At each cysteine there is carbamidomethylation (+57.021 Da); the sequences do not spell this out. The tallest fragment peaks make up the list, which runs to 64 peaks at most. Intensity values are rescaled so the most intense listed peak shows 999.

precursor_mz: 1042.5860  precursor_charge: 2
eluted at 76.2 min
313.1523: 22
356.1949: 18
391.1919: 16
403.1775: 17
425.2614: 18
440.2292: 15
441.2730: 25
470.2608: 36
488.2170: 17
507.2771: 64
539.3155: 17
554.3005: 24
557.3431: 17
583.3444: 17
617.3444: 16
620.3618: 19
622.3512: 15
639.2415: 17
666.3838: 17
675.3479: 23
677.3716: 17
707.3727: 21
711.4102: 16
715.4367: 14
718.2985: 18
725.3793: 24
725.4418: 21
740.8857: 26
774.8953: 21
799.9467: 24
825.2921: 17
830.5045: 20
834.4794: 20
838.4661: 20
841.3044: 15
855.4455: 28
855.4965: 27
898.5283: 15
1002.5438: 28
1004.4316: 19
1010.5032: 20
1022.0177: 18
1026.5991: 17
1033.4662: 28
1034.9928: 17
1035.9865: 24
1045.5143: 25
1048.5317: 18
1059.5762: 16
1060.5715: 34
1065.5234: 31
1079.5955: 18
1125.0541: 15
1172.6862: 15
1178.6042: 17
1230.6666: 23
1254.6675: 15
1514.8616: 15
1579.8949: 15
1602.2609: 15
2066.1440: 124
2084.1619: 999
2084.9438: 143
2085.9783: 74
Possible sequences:
1. QGLGITTAIGIGGDPIIGTTTK, probability 90%
PTMs: none
Error: +2.4 ppm
Cleavages seen: 8 of 21
Protein match: Succinate--CoA ligase [ADP-forming] subunit alpha (sucD, A0A1J7CGN8)
Protein positions: 168-189
Ion assignments: 356.1949 is b4, 507.2771 is y5, 620.3618 is y6, 715.4367 is y7-H2O, 725.3793 is b8-NH3, 799.9467 is y17-NH3^2, 830.5045 is y8, 838.4661 is b9-NH3, 855.4965 is b9, 1002.5438 is y10, 1059.5762 is y11, 1254.6675 is b14, 1514.8616 is y16, 2084.1619 is precursor

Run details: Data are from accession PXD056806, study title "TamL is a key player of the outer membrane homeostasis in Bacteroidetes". Species sampled: Flavobacterium johnsoniae. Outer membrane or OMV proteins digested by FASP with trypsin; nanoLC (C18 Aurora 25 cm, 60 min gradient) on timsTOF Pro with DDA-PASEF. The sample: medium: CYE medium. Peptides were generated by digestion with trypsin. Instrument for these spectra: timsTOF Pro.